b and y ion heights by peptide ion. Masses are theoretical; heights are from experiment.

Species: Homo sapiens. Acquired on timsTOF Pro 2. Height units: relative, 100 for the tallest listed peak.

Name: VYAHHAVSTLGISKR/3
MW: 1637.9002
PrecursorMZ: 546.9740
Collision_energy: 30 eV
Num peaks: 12
280.6794 41 y5++
387.7452 62 y7++
390.2459 17 y3
471.2350 100 b4
560.3515 67 y5
608.2939 44 b5
625.3380 55 b12++
673.4355 17 y6
679.3311 15 b6
778.3995 42 b7
960.5837 47 y9
1031.6207 33 y10

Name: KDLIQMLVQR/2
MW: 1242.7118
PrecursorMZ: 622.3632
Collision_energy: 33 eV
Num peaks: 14
244.1292 82 b2
303.1775 9 y2
357.2133 37 b3
402.2459 23 y3
470.2973 62 b4
515.3300 41 y4
598.3559 20 b5
646.3705 34 y5
729.3964 9 b6
774.4291 31 y6
842.4804 60 b7
887.5131 100 y7
1000.5972 43 y8
1115.6241 43 y9

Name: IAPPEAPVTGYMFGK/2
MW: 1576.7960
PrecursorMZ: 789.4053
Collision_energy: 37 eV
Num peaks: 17
351.2027 86 y3
379.2340 48 b4
482.2432 81 y4
508.2766 84 b5
579.3137 53 b6
645.3065 12 y5
702.3279 37 y6
775.4349 46 b8
803.3756 56 y7
902.4440 35 y8
999.4968 100 y9
1070.5339 24 y10
1096.5674 27 b11
1199.5765 57 y11
1296.6293 82 y12
1393.6820 33 y13
1431.6978 12 b14

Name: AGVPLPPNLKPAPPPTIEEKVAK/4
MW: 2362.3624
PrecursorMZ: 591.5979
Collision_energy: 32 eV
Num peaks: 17
317.2183 47 y3
408.7449 28 y7++
438.2711 57 b5
445.3133 58 y4
507.7951 75 y9++
556.3215 100 y10++
574.3559 51 y5
578.3478 15 b12++
604.8479 58 y11++
632.3766 47 b7
703.3985 15 y6
816.4825 88 y7
917.5302 32 y8
963.5566 31 y18++
1014.5830 32 y9
1111.6357 49 y10
1208.6885 58 y11

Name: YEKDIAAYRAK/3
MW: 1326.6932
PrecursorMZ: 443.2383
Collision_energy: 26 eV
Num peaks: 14
374.2510 39 y3
396.2003 10 b7++
421.2082 25 b3
454.2534 10 y8++
518.3009 98 y9++
536.2351 64 b4
537.3143 45 y4
582.8222 10 y10++
608.3515 53 y5
649.3192 54 b5
679.3886 100 y6
720.3563 11 b6
792.4727 41 y7
907.4996 10 y8

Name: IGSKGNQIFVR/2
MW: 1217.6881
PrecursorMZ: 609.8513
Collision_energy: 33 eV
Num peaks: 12
274.1874 24 y2
421.2558 55 y3
534.3398 28 y4
557.3042 26 b6
662.3984 15 y5
685.3628 15 b7
776.4413 7 y6
833.4628 100 y7
945.5153 29 b9
961.5578 15 y8
1048.5898 49 y9
1105.6113 19 y10

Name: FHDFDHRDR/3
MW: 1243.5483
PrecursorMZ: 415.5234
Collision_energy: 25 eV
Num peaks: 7
292.1566 100 y4++
400.1616 48 b3
423.2043 79 y6++
480.7177 94 y7++
549.2472 47 y8++
662.2569 16 b5
799.3158 61 b6

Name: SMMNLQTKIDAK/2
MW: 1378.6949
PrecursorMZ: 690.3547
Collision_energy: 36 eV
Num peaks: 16
218.1499 11 y2
333.1768 77 y3
446.2609 83 y4
464.1632 78 b4
574.3559 31 y5
577.2473 100 b5
675.4036 86 y6
705.3058 33 b6
803.4622 12 y7
806.3535 55 b7
916.5462 39 y8
1030.5891 28 y9
1047.5326 27 b9
1161.6296 12 y10
1162.5594 25 b10
1233.5966 27 b11

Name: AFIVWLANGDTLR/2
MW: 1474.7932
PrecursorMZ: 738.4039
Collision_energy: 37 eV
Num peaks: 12
219.1128 34 b2
332.1969 100 b3
389.2507 56 y3
561.2991 10 y5
617.3446 10 b5
675.3420 28 y6
730.4286 55 b6
746.3792 47 y7
801.4658 12 b7
859.4632 50 y8
1045.5425 20 y9
1144.6110 10 y10

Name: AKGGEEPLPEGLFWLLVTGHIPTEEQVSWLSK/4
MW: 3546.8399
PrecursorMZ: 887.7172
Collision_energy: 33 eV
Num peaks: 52
234.1448 31 y2
347.2289 25 y3
360.2080 18 y6++
391.7058 17 b8++
443.2249 7 b5
488.7585 32 y8++
504.7535 7 b10++
533.2642 8 b11++
533.3082 16 y4
553.2798 13 y9++
572.2675 14 b6
589.8062 36 b12++
603.8037 18 y10++
620.3402 73 y5
652.3301 30 y11++
663.3405 38 b13++
669.3203 28 b7
708.8721 17 y12++
719.4086 35 y6
756.3801 58 b14++
782.4043 37 b8
805.9123 36 y14++
812.9221 49 b15++
847.4672 7 y7
856.4362 24 y15++
869.4642 43 b16++
905.9703 41 y16++
918.9984 25 b17++
962.5124 44 y17++
969.5222 43 b18++
976.5098 28 y8
1008.4996 8 b10
1019.0544 100 y18++
1065.5211 12 b11
1066.5624 15 b20++
1105.5524 15 y9
1112.0940 7 y19++
1123.1044 28 b21++
1178.6052 15 b12
1185.6283 41 y20++
1206.6001 13 y10
1222.1547 27 b23++
1242.1703 23 y21++
1270.6810 7 y22++
1286.6759 31 b24++
1303.6528 44 y11
1325.6736 7 b13
1335.2023 47 y23++
1351.1973 35 b25++
1383.7288 24 y24++
1416.7369 7 y12
1511.7529 6 b14